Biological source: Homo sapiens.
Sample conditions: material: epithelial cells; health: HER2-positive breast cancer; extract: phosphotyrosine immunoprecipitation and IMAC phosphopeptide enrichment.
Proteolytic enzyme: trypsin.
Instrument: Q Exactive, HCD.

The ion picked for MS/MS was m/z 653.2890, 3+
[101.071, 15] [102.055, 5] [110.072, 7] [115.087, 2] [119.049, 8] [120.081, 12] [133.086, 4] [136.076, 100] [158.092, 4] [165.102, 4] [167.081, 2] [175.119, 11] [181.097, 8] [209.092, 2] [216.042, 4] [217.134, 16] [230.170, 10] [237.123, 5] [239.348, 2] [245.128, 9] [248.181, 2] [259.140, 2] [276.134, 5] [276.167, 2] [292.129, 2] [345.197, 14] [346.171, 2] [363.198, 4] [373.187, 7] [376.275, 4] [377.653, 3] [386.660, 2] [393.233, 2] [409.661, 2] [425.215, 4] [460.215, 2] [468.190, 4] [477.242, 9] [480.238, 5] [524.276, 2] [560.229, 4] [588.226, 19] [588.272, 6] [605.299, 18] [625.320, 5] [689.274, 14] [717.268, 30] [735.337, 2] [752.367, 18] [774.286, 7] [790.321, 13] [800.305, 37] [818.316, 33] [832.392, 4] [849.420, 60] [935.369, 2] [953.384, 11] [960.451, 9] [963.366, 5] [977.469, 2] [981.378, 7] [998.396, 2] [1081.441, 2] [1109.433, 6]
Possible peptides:
  (tmt)-DY(ph)ETYQPFQNSTR (very high, 99%)
Mods: a TMT 6/10/11-plex tag on the N-terminus and phosphorylation on Y2; Chemical formula: C80[13C]4H122N20[15N]O31P; Precursor error: -0.3 ppm; Intensity explained: 87%; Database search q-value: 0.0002; From protein: Catenin delta-2 (CTNND2, Q9UQB3); Species: Homo sapiens
Assigned peaks:
Imm-Q 101.07
Imm-E 102.06
Imm-F 120.08
Imm-Y 136.08
y(1)-NH3 158.09
y(1) 175.12
Imm-Y(ph) 216.04
internal PF-CO 217.13
intact tag 230.17
internal PF 245.13
y(2)-NH3 259.14
internal FQ 276.13
y(2) 276.17
internal YQ 292.13
b(1) 345.20
y(3)-NH3 346.17
y(3) 363.20
internal QPF 373.19
y(7)++ 425.22
y(4)-NH3 460.22
y(4) 477.24
y(8)-H2O++ 480.24
a(2) 560.23
b(2) 588.23
y(5)-NH3 588.27
y(5) 605.30
a(3) 689.27
b(3) 717.27
y(6)-NH3 735.34
y(6) 752.37
a(4) 790.32
b(4)-H2O 800.31
b(4) 818.32
y(7)-NH3 832.39
y(7) 849.42
a(5) 953.38
y(8)-NH3 960.45
b(5)-H2O 963.37
b(5) 981.38
a(6) 1081.44
b(6) 1109.43